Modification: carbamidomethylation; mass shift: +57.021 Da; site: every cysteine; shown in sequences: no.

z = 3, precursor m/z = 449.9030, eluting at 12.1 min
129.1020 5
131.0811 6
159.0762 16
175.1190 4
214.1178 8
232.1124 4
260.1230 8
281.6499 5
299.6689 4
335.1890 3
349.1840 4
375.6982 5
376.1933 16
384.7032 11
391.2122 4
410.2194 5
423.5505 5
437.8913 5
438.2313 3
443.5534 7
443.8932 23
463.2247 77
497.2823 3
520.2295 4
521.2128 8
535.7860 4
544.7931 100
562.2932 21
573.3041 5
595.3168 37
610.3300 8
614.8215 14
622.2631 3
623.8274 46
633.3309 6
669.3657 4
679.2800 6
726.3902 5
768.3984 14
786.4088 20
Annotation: [(175.1190, "y1"), (376.1933, "y3"), (463.2247, "y4"), (562.2932, "y5"), (281.6499, "y5^2+"), (633.3309, "y6"), (544.7931, "y10^2+"), (595.3168, "y11^2+"), (623.8274, "y12^2+"), (159.0762, "b2"), (260.1230, "b3"), (786.4088, "b8"), (535.7860, "y10-H2O^2+"), (614.8215, "y12-H2O^2+"), (349.1840, "b7-H2O^2+"), (768.3984, "b8-H2O"), (384.7032, "b8-H2O^2+"), (131.0811, "a2")]
Best match: TGTPRTTAVSSNR, probability 0.99
Modifications: none; Chemical formula: C53H94N20O21; Bond coverage: 8 of 12; Order taken from the database: P4-T7, S11-N12

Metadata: Sample conditions: run type: standard. Which fragmentation method? HCD. Origin: chemical peptide synthesis.